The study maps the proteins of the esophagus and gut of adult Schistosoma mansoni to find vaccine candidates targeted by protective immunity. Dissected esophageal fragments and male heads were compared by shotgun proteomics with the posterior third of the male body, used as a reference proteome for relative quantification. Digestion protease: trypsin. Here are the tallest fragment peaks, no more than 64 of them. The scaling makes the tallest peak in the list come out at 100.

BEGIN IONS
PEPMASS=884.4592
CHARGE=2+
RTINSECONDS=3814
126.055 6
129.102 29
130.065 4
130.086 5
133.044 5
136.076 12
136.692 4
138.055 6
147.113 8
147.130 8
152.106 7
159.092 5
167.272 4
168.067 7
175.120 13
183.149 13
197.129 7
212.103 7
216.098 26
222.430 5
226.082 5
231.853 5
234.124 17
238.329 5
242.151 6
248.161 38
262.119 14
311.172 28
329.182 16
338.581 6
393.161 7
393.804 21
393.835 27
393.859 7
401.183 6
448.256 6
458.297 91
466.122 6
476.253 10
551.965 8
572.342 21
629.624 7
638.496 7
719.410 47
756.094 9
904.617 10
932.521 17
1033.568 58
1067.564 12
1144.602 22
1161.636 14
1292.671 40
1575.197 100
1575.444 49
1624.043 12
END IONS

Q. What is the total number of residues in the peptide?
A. Residues: 15.

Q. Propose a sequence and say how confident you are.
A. LTNFMQTNVFNPITK
Confidence: confident

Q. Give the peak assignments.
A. 147.113 y1+, 248.161 y2+, 458.297 y4+, 572.342 y5+, 719.410 y6+, 932.521 y8+, 1033.568 y9+, 1161.636 y10+, 1292.671 y11+, 329.182 b3+, 476.253 b4+, 129.102 y1-H2O+, 130.086 y1-NH3+, 1144.602 y10-NH3+, 197.129 b2-H2O+, 311.172 b3-H2O+, 448.256 a4+, 212.103 internal NP, 216.098 internal TN, 234.124 internal NF-CO, 262.119 internal NF, 393.161 internal NFM

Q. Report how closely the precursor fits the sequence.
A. We calculate m/z 884.4585, so the error is +0.7 ppm.

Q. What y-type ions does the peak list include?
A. y1, y2, y4, y5, y6, y8, y9, y10 and y11.

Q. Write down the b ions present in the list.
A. b3 and b4.

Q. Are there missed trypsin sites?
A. No, none.